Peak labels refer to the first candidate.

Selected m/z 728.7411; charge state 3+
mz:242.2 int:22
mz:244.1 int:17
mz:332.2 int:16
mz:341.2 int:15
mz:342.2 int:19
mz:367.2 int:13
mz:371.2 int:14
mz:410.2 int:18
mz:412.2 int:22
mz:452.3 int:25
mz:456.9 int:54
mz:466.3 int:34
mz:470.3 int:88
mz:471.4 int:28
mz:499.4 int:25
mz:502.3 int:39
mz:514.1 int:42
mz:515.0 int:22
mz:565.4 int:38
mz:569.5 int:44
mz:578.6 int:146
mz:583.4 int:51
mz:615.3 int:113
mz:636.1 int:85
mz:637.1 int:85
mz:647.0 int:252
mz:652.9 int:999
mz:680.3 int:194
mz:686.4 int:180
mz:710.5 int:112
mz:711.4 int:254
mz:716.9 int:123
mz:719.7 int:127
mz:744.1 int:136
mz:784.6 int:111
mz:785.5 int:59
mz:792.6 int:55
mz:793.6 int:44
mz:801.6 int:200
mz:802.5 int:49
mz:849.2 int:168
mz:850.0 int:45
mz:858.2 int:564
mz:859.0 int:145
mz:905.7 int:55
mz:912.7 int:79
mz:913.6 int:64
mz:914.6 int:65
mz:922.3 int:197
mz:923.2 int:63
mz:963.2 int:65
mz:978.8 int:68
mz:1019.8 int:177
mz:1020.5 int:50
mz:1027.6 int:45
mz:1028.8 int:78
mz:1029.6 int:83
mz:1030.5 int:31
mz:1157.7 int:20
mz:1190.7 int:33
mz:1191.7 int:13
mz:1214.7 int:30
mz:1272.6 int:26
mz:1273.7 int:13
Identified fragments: y10 (1027.6) | y11(2+) (578.6) | y16(2+) (849.2) | b6 (686.4) | b9 (1029.6) | b10 (1157.7) | b11(2+) (615.3) | y5-17 (583.4) | b4-18 (470.3) | b4-18 13C (471.4) | b9 13C (1030.5)
Top hit: IM[Oxidation]LNTPEDVQALVSGKLALR (confidence 90%)
Mods: oxidation on M2; Molecular formula: C95H166N26O30S; Calculated mass: 2183.1984 Da; Precursor error: +1.4 ppm; Backbone bonds with an ion: 5 of 19; Order taken from the database: I1-N4, T5-P6, E7-V9, L12-R20

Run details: Sample origin: Homo sapiens. Proteins were digested with trypsin. Instrument for these spectra: LTQ Orbitrap Velos. Low-resolution MS/MS; allow 0.5 m/z on fragment masses.